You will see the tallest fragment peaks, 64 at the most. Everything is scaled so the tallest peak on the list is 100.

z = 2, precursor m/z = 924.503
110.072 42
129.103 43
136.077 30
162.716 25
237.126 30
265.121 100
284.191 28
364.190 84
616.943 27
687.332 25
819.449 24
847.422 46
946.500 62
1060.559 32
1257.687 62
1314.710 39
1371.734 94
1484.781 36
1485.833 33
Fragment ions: 847.422 = y8, 946.500 = y9, 1257.687 = y12, 1314.710 = y13, 1371.734 = y14, 265.121 = b2, 364.190 = b3, 1484.781 = b15-NH3, 237.126 = a2, 136.077 = Y immonium
Candidate sequences:
  TYVLGGPTLVQDISGATR | very likely
Elemental formula: C81H134N22O27 | Theoretical neutral mass: 1846.9789 Da | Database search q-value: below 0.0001 | Protein match: Carboxypeptidase, regulatory domain protein (DEACI_0243, A0A8S0XUP0) | Location: 203-220 | Organism: Acididesulfobacillus acetoxydans

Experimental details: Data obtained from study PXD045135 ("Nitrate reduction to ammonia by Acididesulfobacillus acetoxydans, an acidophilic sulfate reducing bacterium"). Species of origin: Acididesulfobacillus acetoxydans. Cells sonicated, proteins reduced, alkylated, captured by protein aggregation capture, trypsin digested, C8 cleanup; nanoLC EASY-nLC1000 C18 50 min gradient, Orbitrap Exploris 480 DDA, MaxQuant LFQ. Sample conditions: strain: DSM 29876; material: cells; medium: anoxic basal medium with glycerol and yeast extract; time: mid-exponential phase; treatment: nitrate as electron acceptor (20 mM nitrate). Digestion enzyme: trypsin. Which instrument and fragmentation? Orbitrap Exploris 480 and HCD.